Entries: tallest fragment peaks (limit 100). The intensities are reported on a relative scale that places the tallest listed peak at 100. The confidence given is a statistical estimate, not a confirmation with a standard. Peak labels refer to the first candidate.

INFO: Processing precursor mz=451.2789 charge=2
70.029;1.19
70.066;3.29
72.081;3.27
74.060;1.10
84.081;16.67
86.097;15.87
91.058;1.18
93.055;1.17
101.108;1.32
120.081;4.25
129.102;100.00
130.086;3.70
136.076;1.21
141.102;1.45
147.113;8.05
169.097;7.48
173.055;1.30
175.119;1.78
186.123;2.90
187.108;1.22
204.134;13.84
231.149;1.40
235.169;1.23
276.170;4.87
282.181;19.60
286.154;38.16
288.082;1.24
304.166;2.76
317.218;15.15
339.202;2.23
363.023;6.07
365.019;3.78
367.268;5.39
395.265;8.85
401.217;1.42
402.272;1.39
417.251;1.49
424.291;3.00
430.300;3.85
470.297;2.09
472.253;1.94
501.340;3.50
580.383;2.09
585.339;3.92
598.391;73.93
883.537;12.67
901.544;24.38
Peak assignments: y1-H2O 129.102, y6 598.391, b2-H2O 286.154, prec 901.544, internal PAI 282.181, K-NH3 immonium 84.081, L/I immonium 86.097, y3 317.218, y2 204.134, internal PAIL 395.265, y1 147.113, internal PA 169.097, a2 276.170, F immonium 120.081, b5 585.339, y4 430.300, y1-NH3 130.086, y5 501.340, P immonium 70.066, y2-H2O 186.123, b2 304.166, b4 472.253, internal PA-CO 141.102, b3 401.217, K immonium 101.108, y2-NH3 187.108
Top candidate: [Formyl]-FKPAILGK
Certainty: 85%
Could also be: n/a
Mods: formylation on the N-terminus | Mass error: -0.0 ppm | Bonds covered: 6 of 7 | Organism: Flavobacterium johnsoniae | Observed mass: 900.543 Da | Order taken from the database: F1-K2

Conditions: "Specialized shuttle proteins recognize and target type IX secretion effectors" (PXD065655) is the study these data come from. The material is from Flavobacterium johnsoniae. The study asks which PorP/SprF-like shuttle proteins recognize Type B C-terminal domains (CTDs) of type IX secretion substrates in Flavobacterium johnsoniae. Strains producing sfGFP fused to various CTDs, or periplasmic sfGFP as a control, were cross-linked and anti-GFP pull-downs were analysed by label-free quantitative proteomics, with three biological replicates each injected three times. Conditions of this sample: strain: CJ1827 (streptomycin-resistant derivative of ATCC 17061); material: cell lysate; medium: Casitone Yeast Extract (CYE); extract: anti-GFP co-immunoprecipitation after DSSO cross-linking. Digestion protease: trypsin. Instrument used: Q Exactive Plus. Multiply charged fragments may be listed at their singly charged m/z, since the data were charge-deconvoluted.